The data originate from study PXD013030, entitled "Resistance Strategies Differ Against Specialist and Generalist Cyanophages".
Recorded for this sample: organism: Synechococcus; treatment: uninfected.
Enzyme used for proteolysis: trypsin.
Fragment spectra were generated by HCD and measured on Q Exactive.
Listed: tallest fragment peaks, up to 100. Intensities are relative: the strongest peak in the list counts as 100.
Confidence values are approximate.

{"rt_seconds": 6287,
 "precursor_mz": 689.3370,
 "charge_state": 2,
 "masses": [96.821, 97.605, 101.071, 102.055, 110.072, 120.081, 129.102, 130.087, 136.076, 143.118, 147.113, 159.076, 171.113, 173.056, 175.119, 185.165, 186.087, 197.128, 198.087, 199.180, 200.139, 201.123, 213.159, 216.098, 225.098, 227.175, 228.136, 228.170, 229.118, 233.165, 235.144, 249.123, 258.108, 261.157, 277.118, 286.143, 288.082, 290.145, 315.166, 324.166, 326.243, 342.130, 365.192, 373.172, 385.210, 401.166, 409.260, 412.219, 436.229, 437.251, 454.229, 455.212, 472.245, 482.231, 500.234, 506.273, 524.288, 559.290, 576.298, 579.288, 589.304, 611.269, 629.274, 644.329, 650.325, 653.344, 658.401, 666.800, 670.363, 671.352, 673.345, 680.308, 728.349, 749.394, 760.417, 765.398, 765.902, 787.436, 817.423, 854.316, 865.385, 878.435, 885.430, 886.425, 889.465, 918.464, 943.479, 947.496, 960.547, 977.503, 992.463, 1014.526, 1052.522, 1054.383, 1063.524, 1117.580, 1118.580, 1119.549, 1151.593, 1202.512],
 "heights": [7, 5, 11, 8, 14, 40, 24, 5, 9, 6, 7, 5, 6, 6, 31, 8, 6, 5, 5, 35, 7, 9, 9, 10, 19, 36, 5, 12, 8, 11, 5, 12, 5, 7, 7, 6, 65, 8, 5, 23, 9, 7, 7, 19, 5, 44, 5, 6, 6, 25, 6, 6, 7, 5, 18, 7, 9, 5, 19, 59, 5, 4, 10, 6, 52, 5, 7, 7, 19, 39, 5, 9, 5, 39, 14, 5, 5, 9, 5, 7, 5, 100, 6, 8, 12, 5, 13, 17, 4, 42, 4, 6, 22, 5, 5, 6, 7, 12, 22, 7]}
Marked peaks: 175.12: y1 | 579.29: y5 | 650.33: y6 | 749.39: y7 | 878.44: y8 | 977.50: y9 | 173.06: b2 | 288.08: b3 | 401.17: b4 | 500.23: b5 | 629.27: b6 | 728.35: b7 | 611.27: b6-H2O | 373.17: a4 | 385.21: int GDLV | 102.06: E immonium | 136.08: Y immonium
Call: DGDLVEVAP(ox)GYAR (moderate, 65%); alternatively anything else (very low, 35%)
Neutral mass: 1376.659 Da